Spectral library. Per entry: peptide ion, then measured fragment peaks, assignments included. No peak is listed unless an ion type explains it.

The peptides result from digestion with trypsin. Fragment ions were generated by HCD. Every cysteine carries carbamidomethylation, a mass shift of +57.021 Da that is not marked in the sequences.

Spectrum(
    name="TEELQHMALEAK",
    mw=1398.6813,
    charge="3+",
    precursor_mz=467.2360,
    mz_array=np.array([101.072, 102.055, 104.053, 110.072, 129.102, 130.086, 147.113, 200.140, 201.124, 203.103, 218.150, 231.098, 329.182, 347.193, 455.235, 455.729, 662.352, 799.413]),
    intensity_array=np.array([42, 37, 10, 92, 100, 51, 73, 73, 32, 80, 69, 28, 18, 12, 14, 18, 27, 29]),
    assignment=["immonium Q", "immonium E", "immonium M", "immonium H", "y1-H2O", "y1-NH3", "y1", "y2-H2O", "y2-NH3", "a2", "y2", "b2", "y3-H2O", "y3", "y8-H2O^2", "y8-NH3^2", "y6", "y7"]
)
Chance of being right: 99%

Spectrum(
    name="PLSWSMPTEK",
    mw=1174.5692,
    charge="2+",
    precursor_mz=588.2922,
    mz_array=np.array([84.045, 84.082, 86.097, 102.056, 104.053, 129.103, 130.086, 147.113, 159.092, 183.150, 201.124, 211.144, 258.146, 274.118, 276.157, 298.176, 328.151, 456.247, 474.256, 605.296, 692.328, 878.410, 965.441, 1078.524]),
    intensity_array=np.array([19, 25, 88, 11, 34, 20, 14, 21, 49, 100, 13, 37, 12, 7, 8, 16, 8, 13, 64, 12, 17, 9, 40, 11]),
    assignment=["immonium E-H2O", "immonium K-NH3", "immonium L/I", "immonium E", "immonium M", "y1-H2O", "y1-NH3", "y1", "immonium W", "a2", "int. LS", "b2", "y2-H2O", "int. SW", "y2", "b3", "int. PTE", "y4-H2O", "y4", "y5", "y6", "y7", "y8", "y9"]
)
Chance of being right: 99%

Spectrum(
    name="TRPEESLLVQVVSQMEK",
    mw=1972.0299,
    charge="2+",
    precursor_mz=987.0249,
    mz_array=np.array([147.113, 216.098, 228.135, 241.130, 258.148, 276.156, 407.198, 463.752, 484.249, 513.287, 518.234, 535.255, 577.317, 613.291, 622.287, 626.849, 721.355, 785.414, 813.414, 820.424, 926.496, 948.483, 978.010, 978.517, 997.570, 1025.561, 1047.544, 1153.625, 1252.695, 1323.773, 1351.758, 1438.794, 1566.847, 1697.881, 1698.897, 1715.888, 1826.942]),
    intensity_array=np.array([33, 25, 22, 45, 35, 35, 59, 23, 16, 35, 17, 24, 33, 71, 100, 40, 52, 15, 42, 27, 79, 34, 21, 36, 25, 84, 17, 82, 72, 36, 85, 25, 34, 23, 26, 19, 22]),
    assignment=["y1", "int. SQ", "int. VQ", "b2-NH3", "y2-H2O", "y2", "y3", "b8^2", "b4", "b9^2", "y4-NH3", "y4", "b10^2", "b5", "y5", "b11^2", "y6", "a7", "b7", "y7", "b8", "y8", "precursor-H2O^2", "precursor-NH3^2", "a9", "b9", "y9", "b10", "b11", "a12", "b12", "b13", "b14", "b15", "b15 M+1", "y15", "b16"]
)
Chance of being right: 99%

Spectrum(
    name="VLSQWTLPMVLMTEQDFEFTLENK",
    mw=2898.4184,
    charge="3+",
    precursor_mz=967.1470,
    mz_array=np.array([201.122, 213.160, 215.139, 216.098, 229.100, 244.093, 244.129, 261.155, 277.119, 328.169, 372.187, 390.197, 410.239, 441.253, 503.285, 604.332, 697.373, 715.378, 751.400, 810.451, 828.464, 880.440, 1027.503, 1056.549, 1142.541, 1155.623, 1253.569, 1270.595, 1271.593, 1399.624, 1400.640, 1500.691, 1501.684, 1727.799]),
    intensity_array=np.array([19, 53, 18, 51, 37, 37, 19, 86, 33, 87, 56, 57, 19, 44, 100, 81, 40, 37, 77, 72, 79, 57, 57, 47, 64, 34, 51, 50, 64, 30, 50, 61, 67, 23]),
    assignment=["int. LS", "b2", "int. TL", "int. SQ", "int. PM", "int. QD", "y2-NH3", "y2", "int. FE", "int. PMV", "y3-H2O", "y3", "b4-H2O", "int. LPMV", "y4", "y5", "b6-H2O", "b6", "y6", "b7-H2O", "b7", "y7", "y8", "b9", "y9", "b10", "y10-NH3", "y10", "y10 M+1", "y11", "y11 M+1", "y12", "y12 M+1", "y14-NH3"]
)
Chance of being right: 99%